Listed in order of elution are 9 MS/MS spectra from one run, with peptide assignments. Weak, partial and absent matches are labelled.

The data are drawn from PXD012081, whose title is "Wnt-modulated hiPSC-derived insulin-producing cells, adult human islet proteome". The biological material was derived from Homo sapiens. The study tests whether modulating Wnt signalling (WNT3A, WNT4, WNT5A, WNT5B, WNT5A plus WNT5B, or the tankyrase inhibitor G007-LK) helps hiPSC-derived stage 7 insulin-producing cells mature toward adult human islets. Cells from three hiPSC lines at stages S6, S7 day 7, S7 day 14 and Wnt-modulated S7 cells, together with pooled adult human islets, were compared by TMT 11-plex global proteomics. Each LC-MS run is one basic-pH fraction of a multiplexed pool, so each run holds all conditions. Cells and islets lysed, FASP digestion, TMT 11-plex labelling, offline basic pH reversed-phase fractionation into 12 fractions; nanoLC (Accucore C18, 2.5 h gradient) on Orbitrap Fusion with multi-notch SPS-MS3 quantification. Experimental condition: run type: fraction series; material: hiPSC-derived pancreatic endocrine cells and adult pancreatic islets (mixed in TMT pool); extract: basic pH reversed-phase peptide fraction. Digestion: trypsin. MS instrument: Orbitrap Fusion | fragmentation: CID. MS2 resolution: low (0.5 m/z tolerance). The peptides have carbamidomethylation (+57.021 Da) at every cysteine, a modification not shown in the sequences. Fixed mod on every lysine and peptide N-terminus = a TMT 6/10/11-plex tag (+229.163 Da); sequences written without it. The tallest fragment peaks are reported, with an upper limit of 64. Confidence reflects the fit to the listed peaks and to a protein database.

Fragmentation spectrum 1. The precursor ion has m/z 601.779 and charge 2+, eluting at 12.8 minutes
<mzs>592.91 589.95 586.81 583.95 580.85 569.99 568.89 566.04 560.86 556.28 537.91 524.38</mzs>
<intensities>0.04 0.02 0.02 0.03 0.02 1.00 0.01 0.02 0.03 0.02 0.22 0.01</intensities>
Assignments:
* 592.91 = precursor-H2O^2
Best match: GFM[+15.9949]EM[+15.9949]NGR
Certainty: 60%

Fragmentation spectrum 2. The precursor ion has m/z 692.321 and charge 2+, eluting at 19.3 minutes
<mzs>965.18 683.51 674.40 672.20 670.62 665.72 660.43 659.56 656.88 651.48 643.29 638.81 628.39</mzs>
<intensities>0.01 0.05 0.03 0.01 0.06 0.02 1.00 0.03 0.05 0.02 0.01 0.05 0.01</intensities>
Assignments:
* 683.51 = precursor-H2O^2
Best match: WNSCSTPM[+15.9949]R
Certainty: 60%

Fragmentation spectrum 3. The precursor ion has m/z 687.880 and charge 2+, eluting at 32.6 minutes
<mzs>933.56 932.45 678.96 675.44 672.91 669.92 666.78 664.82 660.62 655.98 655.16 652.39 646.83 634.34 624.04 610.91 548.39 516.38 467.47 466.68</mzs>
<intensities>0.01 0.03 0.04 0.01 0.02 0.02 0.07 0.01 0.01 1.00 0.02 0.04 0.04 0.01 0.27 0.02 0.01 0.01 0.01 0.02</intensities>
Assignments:
* 652.39 = y3-H2O
* 678.96 = precursor-H2O^2
Best match: TVQM[+15.9949]M[+15.9949]FK
Certainty: 60%

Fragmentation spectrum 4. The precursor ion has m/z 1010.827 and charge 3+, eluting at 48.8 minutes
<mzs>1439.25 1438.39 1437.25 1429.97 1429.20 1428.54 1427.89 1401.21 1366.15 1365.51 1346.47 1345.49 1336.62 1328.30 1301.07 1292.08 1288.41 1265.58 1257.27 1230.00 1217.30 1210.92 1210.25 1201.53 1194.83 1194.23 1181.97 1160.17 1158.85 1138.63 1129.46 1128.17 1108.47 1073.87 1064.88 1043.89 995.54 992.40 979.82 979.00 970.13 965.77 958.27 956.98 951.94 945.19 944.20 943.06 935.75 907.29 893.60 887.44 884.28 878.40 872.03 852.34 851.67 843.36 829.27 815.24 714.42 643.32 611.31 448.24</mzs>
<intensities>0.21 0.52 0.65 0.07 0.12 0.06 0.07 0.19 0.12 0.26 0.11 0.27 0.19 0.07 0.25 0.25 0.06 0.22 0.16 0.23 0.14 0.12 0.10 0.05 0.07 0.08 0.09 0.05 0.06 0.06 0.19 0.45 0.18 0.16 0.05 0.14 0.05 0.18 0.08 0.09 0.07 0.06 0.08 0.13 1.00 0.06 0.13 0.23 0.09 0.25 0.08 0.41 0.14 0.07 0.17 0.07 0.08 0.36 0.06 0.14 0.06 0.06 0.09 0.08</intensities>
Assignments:
* 448.24 = b2
* 611.31 = b3
* 643.32 = y7
* 815.24 = y9
* 843.36 = b11^2
* 851.67 = y16^2
* 872.03 = b12^2
* 878.40 = y17-H2O^2
* 884.28 = b6
* 887.44 = y17^2
* 907.29 = b13^2
* 935.75 = b14^2
* 951.94 = y18^2
* 1043.89 = b16^2
* 1064.88 = y20-H2O^2
* 1073.87 = y20^2
* 1108.47 = b17^2
* 1128.17 = b8
* 1129.46 = y21-H2O^2
* 1138.63 = y21^2
* 1158.85 = b18^2
* 1181.97 = y22^2
* 1194.23 = b19^2
* 1201.53 = y23-H2O^2
* 1210.92 = y23^2
* 1217.30 = y13
* 1230.00 = b20^2
* 1257.27 = b9
* 1265.58 = b21^2
* 1288.41 = y14
* 1292.08 = y24^2 or b22-H2O^2
* 1301.07 = b22^2
* 1328.30 = b10
* 1336.62 = b23^2
* 1345.49 = y15
* 1346.47 = y15 isotope
* 1365.51 = y25^2
* 1428.54 = b25^2
Best match: AFYGSEEDEAKGAGSEETAAAAAPSR
Certainty: 99%
Theoretical neutral mass: 3029.4620 Da | Share of listed intensity explained: 65% | Backbone bonds with an ion: 22 of 25 | Residues whose order the peaks leave open: E7-D8, S15-E16, P24-S25

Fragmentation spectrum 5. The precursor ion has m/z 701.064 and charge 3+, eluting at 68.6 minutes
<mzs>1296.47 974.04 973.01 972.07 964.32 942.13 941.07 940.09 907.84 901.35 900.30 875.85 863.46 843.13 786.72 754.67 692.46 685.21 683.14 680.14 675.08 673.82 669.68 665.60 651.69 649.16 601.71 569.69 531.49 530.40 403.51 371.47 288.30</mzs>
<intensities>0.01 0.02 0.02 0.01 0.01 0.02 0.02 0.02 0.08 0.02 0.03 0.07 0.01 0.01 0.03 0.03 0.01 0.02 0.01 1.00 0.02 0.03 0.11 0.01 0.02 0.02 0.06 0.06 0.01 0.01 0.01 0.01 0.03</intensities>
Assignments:
* 288.30 = y2
* 601.71 = b7^2
* 786.72 = b10^2
* 900.30 = y7
* 901.35 = y7 isotope
* 907.84 = b12^2
Best match: M[+15.9949]AKPPSDIQEIELR
Certainty: 90%
Theoretical neutral mass: 2100.1655 Da | Share of listed intensity explained: 13% | Backbone bonds with an ion: 3 of 13 | Residues whose order the peaks leave open: M1-D7, I8-E10, I11-E12, L13-R14

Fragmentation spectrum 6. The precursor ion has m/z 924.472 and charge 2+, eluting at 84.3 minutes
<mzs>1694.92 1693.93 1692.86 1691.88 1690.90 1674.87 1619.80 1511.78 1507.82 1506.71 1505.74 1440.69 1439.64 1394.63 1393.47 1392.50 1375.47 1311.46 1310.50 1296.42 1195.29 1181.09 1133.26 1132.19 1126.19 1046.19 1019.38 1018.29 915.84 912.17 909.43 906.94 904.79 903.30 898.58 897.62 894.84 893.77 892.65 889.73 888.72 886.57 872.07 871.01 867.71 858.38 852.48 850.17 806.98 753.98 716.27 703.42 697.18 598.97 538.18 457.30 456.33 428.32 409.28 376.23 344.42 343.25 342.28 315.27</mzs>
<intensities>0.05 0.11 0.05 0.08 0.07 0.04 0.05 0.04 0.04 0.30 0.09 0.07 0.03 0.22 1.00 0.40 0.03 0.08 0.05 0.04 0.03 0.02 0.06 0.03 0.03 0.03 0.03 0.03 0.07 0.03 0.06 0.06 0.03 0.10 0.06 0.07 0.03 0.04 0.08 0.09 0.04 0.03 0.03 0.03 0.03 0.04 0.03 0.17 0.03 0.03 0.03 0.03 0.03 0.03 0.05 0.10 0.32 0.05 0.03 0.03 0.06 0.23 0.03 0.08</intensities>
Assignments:
* 315.27 = a1
* 343.25 = b1
* 409.28 = y3
* 428.32 = a2
* 456.33 = b2
* 457.30 = b2 isotope
* 538.18 = y4
* 716.27 = b4
* 1310.50 = b9
* 1392.50 = y11
* 1439.64 = b10
* 1505.74 = y12
Best match: IIPYSSQYEEAYR
Certainty: 99%
Theoretical neutral mass: 1846.9304 Da | Share of listed intensity explained: 27% | Backbone bonds with an ion: 5 of 12 | Residues whose order the peaks leave open: P3-Y4, S5-E9, A11-R13

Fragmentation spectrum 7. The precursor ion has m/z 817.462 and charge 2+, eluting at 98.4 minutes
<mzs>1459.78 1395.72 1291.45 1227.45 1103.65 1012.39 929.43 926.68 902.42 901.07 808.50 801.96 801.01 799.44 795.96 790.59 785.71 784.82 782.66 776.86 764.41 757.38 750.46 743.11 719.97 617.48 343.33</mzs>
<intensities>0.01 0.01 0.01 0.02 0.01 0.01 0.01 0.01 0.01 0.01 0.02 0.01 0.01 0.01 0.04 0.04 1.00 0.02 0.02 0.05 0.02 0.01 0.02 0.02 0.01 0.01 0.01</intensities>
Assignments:
* 808.50 = precursor-H2O^2
* 1103.65 = b8
* 1459.78 = b11
Best match: LSQM[+15.9949]ATILNLER
Certainty: 90%
Theoretical neutral mass: 1632.9072 Da | Share of listed intensity explained: 3% | Backbone bonds with an ion: 2 of 11 | Residues whose order the peaks leave open: L1-L8, N9-E11

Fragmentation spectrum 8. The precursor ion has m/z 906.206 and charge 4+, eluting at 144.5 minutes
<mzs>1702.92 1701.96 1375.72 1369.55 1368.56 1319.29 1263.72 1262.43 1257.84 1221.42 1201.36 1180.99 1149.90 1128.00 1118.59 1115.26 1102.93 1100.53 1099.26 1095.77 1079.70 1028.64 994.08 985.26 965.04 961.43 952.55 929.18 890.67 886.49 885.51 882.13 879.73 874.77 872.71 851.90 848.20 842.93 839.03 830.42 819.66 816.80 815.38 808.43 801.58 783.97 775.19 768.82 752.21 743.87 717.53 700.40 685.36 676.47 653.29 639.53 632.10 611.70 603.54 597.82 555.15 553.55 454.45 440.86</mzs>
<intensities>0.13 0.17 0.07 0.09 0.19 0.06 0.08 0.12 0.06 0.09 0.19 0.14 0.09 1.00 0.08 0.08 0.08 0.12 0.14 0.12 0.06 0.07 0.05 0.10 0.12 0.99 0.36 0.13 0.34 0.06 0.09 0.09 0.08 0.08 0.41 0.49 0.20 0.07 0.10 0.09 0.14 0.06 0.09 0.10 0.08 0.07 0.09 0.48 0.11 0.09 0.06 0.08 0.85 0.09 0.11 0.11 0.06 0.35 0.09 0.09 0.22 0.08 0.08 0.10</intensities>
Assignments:
* 454.45 = y4
* 553.55 = y5
* 555.15 = b8^2
* 611.70 = b9^2
* 632.10 = y11^2
* 639.53 = b4
* 700.40 = y6
* 752.21 = y21^3
* 783.97 = b12^2
* 815.38 = y7
* 839.03 = y23^3 or b13-H2O^2
* 848.20 = b13^2
* 851.90 = y16^2
* 872.71 = y8
* 961.43 = b15^2
* 985.26 = y9
* 1028.64 = y19^2
* 1115.26 = b19-H2O^2
* 1118.59 = y21-H2O^2
* 1128.00 = y21^2
* 1180.99 = b20^2
* 1201.36 = y22^2
* 1221.42 = b9
* 1257.84 = y23^2
* 1262.43 = b21^2 or y11
* 1319.29 = b22^2
* 1368.56 = b10
* 1369.55 = b10 isotope
* 1701.96 = y16
* 1702.92 = y16 isotope
Best match: GQSHEPENLM[+15.9949]PTQIIPGTALYNIGDM[+15.9949]VHAAR
Certainty: 99%
Theoretical neutral mass: 3620.7918 Da | Share of listed intensity explained: 56% | Backbone bonds with an ion: 14 of 30 | Residues whose order the peaks leave open: G1-H4, E5-N8, P11-T12, P16-L20, Y21-N22, H28-R31

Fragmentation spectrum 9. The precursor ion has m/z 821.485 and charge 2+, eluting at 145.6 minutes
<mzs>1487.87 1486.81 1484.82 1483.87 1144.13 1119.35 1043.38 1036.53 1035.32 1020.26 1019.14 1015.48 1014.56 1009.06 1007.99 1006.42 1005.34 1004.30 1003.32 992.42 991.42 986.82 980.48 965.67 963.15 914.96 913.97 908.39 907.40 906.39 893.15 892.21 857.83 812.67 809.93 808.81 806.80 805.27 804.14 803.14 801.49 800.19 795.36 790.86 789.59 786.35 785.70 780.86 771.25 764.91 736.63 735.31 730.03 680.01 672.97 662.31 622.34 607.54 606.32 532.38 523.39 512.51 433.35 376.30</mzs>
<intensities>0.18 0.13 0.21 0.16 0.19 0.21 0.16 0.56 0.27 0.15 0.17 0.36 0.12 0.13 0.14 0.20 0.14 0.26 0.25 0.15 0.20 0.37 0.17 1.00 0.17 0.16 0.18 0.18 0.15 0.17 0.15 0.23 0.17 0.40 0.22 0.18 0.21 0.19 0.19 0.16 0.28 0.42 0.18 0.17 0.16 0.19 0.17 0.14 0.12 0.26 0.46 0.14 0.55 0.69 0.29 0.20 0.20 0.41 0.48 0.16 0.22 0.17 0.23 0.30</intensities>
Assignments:
* 376.30 = y1
* 523.39 = y2
* 735.31 = y4
* 812.67 = precursor-H2O^2
* 1006.42 = b7
Best match: NFEVSTVIFK
Certainty: 90%
Theoretical neutral mass: 1640.9543 Da | Share of listed intensity explained: 8% | Backbone bonds with an ion: 4 of 9 | Residues whose order the peaks leave open: N1-T6